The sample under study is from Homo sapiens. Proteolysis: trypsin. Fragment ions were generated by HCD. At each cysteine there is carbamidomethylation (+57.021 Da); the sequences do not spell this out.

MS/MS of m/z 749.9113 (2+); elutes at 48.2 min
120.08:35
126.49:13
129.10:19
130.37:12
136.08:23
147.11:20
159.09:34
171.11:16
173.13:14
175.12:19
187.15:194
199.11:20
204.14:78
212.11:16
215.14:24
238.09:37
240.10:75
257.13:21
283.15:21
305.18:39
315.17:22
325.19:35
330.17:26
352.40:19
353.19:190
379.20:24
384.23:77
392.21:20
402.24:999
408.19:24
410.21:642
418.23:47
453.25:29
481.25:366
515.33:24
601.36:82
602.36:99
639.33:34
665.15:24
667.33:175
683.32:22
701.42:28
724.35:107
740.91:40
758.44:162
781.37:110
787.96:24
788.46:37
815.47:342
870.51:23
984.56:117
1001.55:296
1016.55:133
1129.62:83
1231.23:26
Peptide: QQLGAWGGVSIPTGK
Chance of being right: 99%
Formula: C67H107N19O20; Calculated mass: 1497.7940 Da; From protein: Testis-specific protein 10-interacting protein (TSGA10IP, Q3SY00); Precursor neutral mass: 1497.808 Da; Order not shown by the fragments: G4-A5
Fragment annotation: [(129.10, "y1-H2O"), (147.11, "y1"), (159.09, "imm W"), (171.11, "internal-LG"), (199.11, "internal-PT"), (204.14, "y2"), (240.10, "b2-NH3"), (257.13, "b2"), (305.18, "y3"), (353.19, "b3-NH3"), (384.23, "y4-H2O"), (402.24, "y4"), (410.21, "b4-NH3"), (481.25, "b5-NH3"), (515.33, "y5"), (602.36, "y6"), (667.33, "b6-NH3"), (701.42, "y7"), (724.35, "b7-NH3"), (740.91, "p-H2O++"), (758.44, "y8"), (781.37, "b8-NH3"), (815.47, "y9"), (1001.55, "y10"), (1129.62, "y12")]